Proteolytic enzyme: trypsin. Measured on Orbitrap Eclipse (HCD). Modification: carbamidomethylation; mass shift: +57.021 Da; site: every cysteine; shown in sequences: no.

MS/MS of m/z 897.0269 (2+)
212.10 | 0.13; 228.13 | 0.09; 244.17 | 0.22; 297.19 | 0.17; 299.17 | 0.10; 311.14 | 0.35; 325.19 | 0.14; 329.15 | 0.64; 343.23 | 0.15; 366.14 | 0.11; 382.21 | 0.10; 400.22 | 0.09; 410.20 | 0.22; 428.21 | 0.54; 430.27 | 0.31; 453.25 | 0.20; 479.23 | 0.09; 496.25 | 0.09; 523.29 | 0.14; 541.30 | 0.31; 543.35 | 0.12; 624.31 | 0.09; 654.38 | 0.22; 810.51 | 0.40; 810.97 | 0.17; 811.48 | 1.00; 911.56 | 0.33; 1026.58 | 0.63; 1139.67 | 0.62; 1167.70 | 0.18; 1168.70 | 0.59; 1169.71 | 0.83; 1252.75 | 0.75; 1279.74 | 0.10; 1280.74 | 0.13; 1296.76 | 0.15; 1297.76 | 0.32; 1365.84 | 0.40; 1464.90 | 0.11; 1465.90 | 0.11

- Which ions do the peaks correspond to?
  internal-QV 228.13, internal-AQV 299.17, b3-H2O 311.14, b3 329.15, y3 343.23, a4 400.22, b4-H2O 410.20, b4 428.21, y4 430.27, b5-H2O 523.29, b5 541.30, y5 543.35, b6 654.38, y8 810.51, y9 911.56, y10 1026.58, y11 1139.67, y12 1252.75, y13 1365.84, y14 1464.90, y14 isotope 1465.90

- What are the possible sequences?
  EAQVILLDTPGIISPVK
Conf.: 0.99

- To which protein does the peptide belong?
  GTPase Era, mitochondrial (Eral1, A0A8C2MAT4), residues 161 to 177; the same sequence is also encoded elsewhere (other genes: 1).